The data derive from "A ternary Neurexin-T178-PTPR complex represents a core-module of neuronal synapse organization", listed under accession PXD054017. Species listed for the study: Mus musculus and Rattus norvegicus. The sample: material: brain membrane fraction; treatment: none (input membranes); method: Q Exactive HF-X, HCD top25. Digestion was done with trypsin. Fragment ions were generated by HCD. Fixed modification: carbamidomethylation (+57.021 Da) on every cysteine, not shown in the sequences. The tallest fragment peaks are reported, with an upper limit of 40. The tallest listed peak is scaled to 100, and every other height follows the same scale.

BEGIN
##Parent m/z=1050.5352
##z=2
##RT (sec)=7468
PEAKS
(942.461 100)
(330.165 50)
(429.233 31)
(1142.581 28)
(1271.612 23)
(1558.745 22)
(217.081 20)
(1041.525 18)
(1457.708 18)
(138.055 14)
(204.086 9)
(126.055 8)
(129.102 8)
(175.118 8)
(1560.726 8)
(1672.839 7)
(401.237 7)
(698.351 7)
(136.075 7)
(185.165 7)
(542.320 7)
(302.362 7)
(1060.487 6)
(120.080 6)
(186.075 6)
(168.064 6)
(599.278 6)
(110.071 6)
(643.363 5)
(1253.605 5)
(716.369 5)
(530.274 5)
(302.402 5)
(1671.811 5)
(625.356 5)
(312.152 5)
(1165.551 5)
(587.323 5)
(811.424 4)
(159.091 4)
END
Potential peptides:
* SELVITWETVPEELQNGR | near certain
Molecular formula: C92H146N24O32
Calculated monoisotopic mass: 2099.0535 Da
Precursor mass error: +1.1 ppm
Neutral mass: 2099.056 Da
Residues the ladder does not order: S1-E2, P11-E12, L14-G17
Peak annotations: imm(W) 159.091; y1 175.118; b2 217.081; b3-H2O 312.152; b3 330.165; a4 401.237; b4 429.233; b5 542.320; y5 587.323; b6-H2O 625.356; b6 643.363; y6-H2O 698.351; y6 716.369; b7-H2O 811.424; y8 942.461; y9 1041.525; y10 1142.581; y11-H2O 1253.605; y11 1271.612; y12 1457.708; y13 1558.745; y14 1671.811; y14 M+1 1672.839